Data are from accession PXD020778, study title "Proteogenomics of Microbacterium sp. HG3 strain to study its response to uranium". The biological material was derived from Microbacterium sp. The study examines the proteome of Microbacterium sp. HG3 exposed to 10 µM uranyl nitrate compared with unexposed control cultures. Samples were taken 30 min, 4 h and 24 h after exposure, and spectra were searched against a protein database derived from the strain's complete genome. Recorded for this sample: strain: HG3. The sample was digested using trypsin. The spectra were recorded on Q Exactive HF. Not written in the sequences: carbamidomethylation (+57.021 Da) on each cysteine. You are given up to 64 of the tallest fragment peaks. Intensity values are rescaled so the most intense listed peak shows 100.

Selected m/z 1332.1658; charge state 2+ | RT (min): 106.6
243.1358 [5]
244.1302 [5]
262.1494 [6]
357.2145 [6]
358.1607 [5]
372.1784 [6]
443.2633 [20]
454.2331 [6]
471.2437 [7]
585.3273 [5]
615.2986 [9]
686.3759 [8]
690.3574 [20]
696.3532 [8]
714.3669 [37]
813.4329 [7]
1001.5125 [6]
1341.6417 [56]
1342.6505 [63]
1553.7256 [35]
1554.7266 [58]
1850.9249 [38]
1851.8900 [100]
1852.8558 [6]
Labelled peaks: 262.1494 [y2 +SR] | 690.3574 [y5 +LWE] | 1001.5125 [y8 +PVD] | 1341.6417 [y11 +PEN] | 1553.7256 [y13 +PD] | 1850.9249 [y16 +PTV] | 244.1302 [b3 +VSG] | 585.3273 [b6 +VLE] | 714.3669 [b7 +E] | 813.4329 [b8 +V] | 696.3532 [b7-H2O] | 686.3759 [a7] | 243.1358 [int. LE] | 357.2145 [int. SGVL] | 358.1607 [int. EEV] | 372.1784 [int. LEE] | 471.2437 [int. VLEE] | 1342.6505 [y11 13C] | 1554.7266 [y13 13C]
Proposed peptide: VSGVLEEVPTVPDPENPVDLWESR
ID confidence: very likely
Modifications: none; Elemental formula: C118H183N29O41; Calculated mass: 2662.3126 Da; Share of listed intensity explained: 73%; Bond coverage: 9 of 23; Precursor neutral mass: 2662.317 Da